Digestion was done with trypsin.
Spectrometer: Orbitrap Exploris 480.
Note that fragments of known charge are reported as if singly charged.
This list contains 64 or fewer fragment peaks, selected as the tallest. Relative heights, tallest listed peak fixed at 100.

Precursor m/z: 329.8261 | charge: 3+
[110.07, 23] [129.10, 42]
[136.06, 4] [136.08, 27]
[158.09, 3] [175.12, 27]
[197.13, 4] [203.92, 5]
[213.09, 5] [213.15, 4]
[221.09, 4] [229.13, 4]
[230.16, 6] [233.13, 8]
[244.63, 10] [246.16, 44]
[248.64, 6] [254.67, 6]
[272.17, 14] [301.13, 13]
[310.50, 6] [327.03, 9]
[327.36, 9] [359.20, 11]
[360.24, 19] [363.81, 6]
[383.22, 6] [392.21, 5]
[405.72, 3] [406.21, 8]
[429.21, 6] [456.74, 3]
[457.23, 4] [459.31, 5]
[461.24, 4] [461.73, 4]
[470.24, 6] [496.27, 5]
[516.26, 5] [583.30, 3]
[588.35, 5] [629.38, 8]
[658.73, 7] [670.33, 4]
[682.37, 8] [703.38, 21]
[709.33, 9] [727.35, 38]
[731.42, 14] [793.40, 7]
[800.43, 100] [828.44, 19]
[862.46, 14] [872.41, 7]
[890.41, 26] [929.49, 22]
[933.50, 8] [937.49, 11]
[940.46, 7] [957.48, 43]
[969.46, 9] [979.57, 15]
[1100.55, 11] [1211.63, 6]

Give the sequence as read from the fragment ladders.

For precursor m/z 329.8261 and charge 3+: neutral mass 986.456 Da.

y series from the C-terminal end, starting value H2O + H+ (19.018):
y1 175.12: +156.10 = R
y2 272.17: +97.05 = P
y4 496.27: +224.10 = a gap that may be H + S (this step gives no order)
y5 583.30: +87.03 = S
y6 670.33: +87.03 = S
y7 727.35: +57.02 = G
y8 890.41: +163.06 = Y
Delta (MH+ - last y): 97.05 = P

The steps fix PYGSS[224.10 Da]PR, where a mass stands for residues that they leave open.

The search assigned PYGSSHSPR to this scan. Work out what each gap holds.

- HS: calculated 224.091, observed 224.10
Its calculated mass is 986.457 Da, and the precursor gives 986.456.

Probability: 0.99
Assigned peaks: {"imm H": 110.07, "imm Y": 136.08, "y1-NH3+": 158.09, "y1+": 175.12, "a2+": 233.13, "y4++": 248.64, "y2+": 272.17, "y4+": 496.27, "y5+": 583.30, "y6+": 670.33, "y7-H2O+": 709.33, "y7+": 727.35, "y8-H2O+": 872.41, "y8+": 890.41}